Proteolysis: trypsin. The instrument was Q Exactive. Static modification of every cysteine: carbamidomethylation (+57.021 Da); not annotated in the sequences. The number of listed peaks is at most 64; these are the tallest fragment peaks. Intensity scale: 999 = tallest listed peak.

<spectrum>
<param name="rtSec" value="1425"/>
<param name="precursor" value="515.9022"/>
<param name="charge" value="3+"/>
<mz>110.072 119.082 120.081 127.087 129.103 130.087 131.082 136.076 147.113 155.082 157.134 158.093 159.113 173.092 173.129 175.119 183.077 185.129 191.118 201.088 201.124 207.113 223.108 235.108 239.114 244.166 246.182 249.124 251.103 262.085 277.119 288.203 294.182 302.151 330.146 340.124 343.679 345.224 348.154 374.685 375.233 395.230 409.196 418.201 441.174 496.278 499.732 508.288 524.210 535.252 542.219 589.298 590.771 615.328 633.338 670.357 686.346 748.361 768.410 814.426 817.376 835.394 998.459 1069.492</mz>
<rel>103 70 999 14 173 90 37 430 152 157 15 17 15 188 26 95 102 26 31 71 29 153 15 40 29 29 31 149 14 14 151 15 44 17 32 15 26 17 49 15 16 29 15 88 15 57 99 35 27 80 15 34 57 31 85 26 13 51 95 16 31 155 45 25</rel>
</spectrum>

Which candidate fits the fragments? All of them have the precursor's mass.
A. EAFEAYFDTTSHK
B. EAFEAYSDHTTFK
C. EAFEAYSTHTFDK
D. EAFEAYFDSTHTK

EAFEAYSDHTTFK (B). A count of matched b and y ions gives 9 for A, 15 for B, 11 for C and 9 for D.

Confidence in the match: 0.99
Fragment assignments: 110.07 imm(H); 120.08 imm(F); 129.10 y1-18; 130.09 y1-17; 136.08 imm(Y); 147.11 y1; 173.09 a2; 183.08 b2-18; 201.09 b2; 207.11 internal AY-28; 223.11 internal YS-28; 235.11 internal AY; 239.11 internal HT; 249.12 internal TF; 251.10 internal YS; 277.12 internal FE; 294.18 y2; 330.15 b3-18; 340.12 internal SDH; 348.15 b3; 374.69 y6^2; 395.23 y3; 409.20 y7-18^2; 418.20 y7^2; 441.17 internal SDHT; 496.28 y4; 499.73 y8^2; 535.25 y9^2; 590.77 y10-18^2; 615.33 y5-18; 633.34 y5; 748.36 y6; 817.38 y7-18; 835.39 y7; 998.46 y8; 1069.49 y9